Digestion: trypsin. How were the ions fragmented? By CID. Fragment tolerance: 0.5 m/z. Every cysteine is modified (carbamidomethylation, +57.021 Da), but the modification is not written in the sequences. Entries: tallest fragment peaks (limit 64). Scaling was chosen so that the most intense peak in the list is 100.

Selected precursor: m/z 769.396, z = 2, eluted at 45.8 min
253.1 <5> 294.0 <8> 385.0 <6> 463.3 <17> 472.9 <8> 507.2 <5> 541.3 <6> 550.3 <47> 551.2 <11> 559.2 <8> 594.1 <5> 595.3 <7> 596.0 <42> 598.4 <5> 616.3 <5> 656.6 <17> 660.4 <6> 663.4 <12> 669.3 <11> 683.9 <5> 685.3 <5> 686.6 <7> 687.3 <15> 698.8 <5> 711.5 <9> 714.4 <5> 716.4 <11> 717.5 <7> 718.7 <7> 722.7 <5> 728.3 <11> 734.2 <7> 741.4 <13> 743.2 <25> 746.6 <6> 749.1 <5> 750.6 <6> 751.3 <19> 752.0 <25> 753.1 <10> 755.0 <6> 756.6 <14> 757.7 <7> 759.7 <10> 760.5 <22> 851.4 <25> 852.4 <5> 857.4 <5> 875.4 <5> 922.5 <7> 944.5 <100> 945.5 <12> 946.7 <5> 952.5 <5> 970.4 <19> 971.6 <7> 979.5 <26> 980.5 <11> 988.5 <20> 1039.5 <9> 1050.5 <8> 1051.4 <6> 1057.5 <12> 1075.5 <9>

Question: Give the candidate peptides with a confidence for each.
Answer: ISSEAAGASTISPLPH, probability 0.99

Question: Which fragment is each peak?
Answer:
ion	m/z
y2	253.1
y4	463.3
b6-H2O	541.3
y5	550.3
y5 M+1	551.2
b6	559.2
b7-H2O	598.4
b7	616.3
y6	663.4
b8-H2O	669.3
b8	687.3
p-H2O++	760.5
y8	851.4
y8 M+1	852.4
b10-H2O	857.4
b10	875.4
y9	922.5
b11-H2O	970.4
b11-H2O M+1	971.6
y10	979.5
y10 M+1	980.5
b11	988.5
y11	1050.5
y11 M+1	1051.4
b12-H2O	1057.5
b12	1075.5

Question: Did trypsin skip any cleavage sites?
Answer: None present.

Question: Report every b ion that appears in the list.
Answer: b6, b7, b8, b10, b11 and b12.